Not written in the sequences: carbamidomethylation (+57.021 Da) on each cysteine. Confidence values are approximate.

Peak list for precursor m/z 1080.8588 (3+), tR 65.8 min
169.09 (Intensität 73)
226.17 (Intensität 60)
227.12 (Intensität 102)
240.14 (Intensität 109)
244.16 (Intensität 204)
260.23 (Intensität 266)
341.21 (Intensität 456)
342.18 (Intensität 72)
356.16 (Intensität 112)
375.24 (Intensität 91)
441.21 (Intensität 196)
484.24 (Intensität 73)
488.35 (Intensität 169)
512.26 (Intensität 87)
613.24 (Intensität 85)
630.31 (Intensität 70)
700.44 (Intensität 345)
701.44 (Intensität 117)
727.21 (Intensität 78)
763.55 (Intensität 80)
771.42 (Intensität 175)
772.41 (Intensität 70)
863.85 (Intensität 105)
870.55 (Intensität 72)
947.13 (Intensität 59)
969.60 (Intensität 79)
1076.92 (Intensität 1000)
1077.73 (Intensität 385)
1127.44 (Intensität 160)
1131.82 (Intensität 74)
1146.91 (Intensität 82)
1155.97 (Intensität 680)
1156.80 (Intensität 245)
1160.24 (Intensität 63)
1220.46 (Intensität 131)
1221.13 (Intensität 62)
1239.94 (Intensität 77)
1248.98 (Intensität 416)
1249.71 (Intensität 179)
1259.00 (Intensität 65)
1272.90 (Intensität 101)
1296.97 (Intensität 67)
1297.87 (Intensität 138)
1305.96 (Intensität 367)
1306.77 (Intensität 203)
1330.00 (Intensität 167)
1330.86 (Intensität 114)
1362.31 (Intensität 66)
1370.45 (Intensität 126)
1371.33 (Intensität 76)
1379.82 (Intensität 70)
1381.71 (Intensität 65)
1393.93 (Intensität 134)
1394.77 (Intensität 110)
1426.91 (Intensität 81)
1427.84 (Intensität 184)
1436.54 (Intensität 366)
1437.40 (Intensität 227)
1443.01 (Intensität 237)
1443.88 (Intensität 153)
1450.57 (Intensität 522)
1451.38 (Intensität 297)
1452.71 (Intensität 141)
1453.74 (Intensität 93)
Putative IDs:
1. VSAENEN[+0.9840]GEGTPSEITVVARDDVVAPDLDLK (55%)
Measured neutral mass: 3239.555 Da
Ion assignments: 169.09: b2-H2O | 240.14: b3-H2O | 260.23: y2 | 375.24: y3 | 484.24: b5-NH3 | 488.35: y4 | 613.24: b6-NH3 | 630.31: b6 | 700.44: y6 | 701.44: y6 13C | 727.21: b7-H2O | 763.55: y14^2 | 771.42: y7 | 772.41: y7 13C | 863.85: y16^2 | 870.55: y8 | 969.60: y9 | 1076.92: y20^2 | 1127.44: y21^2 or b22-H2O^2 | 1155.97: y22^2 | 1220.46: y23^2 | 1248.98: y24^2 | 1305.96: y25^2 | 1426.91: y13 | 1427.84: y27^2

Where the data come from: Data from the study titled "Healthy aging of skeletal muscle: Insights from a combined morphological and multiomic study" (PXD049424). Sample species: Homo sapiens. Recorded for this sample: material: skeletal muscle biopsy; clinical group: healthy (no neuromuscular disorder); extract: whole tissue protein lysate, tryptic digest. Digestion was done with trypsin. MS instrument: Orbitrap Fusion Lumos | fragmentation: HCD. Fragments were measured at unit resolution, so match them within 0.5 m/z.